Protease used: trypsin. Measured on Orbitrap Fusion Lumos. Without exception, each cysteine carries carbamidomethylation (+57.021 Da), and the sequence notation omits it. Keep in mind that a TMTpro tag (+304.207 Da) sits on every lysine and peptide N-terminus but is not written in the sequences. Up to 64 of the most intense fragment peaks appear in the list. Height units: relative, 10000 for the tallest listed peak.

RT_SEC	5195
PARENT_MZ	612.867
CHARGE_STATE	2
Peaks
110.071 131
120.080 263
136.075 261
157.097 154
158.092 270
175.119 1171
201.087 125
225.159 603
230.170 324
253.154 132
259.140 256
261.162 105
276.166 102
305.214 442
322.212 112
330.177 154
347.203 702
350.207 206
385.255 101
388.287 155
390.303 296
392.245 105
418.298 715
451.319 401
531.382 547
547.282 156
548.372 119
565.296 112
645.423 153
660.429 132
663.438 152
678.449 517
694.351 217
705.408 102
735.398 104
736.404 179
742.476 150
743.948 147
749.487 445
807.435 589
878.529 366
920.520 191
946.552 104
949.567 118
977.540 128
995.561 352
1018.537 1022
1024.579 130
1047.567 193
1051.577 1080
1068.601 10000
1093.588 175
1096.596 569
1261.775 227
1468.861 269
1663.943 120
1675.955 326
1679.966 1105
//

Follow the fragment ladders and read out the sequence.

The uncharged mass of the precursor at m/z 612.867 (2+) is 1223.719 Da.

y ions in order from the C-terminus, measured from water plus a proton (19.018):
y1 175.119: +156.101 = R
y2 276.166: +101.047 = T
y3 347.203: +71.037 = A
y5 547.282: +200.079 = a gap that fits A + E (order open)
y6 694.351: +147.069 = F
y7 807.435: +113.084 = L/I
Last y ion to MH+: 417.29 = L/I with the terminal +304.21

b ions read from the N-terminal end; the starting point is a proton (1.007):
b1 418.298: +417.291 = L/I with the terminal +304.21
b2 531.382: +113.084 = L/I
b3 678.449: +147.067 = F
b4 749.487: +71.038 = A
b5 878.529: +129.042 = E
b6 949.567: +71.038 = A
From the end of the b ladder to the whole peptide (MH+, less water): 257.15 = a gap that fits R + T (order open)

The match is the peptide ILFAEATR. Its calculated mass is 1223.720 Da. Telling L from I takes more than these masses.

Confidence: near certain, 99%
What each peak is: 120.080 imm F, 158.092 y1-NH3, 175.119 y1, 259.140 y2-NH3, 276.166 y2, 305.214 whole tag, 330.177 y3-NH3, 347.203 y3, 390.303 a1, 418.298 b1, 531.382 b2, 547.282 y5, 678.449 b3, 694.351 y6, 749.487 b4, 807.435 y7, 878.529 b5, 949.567 b6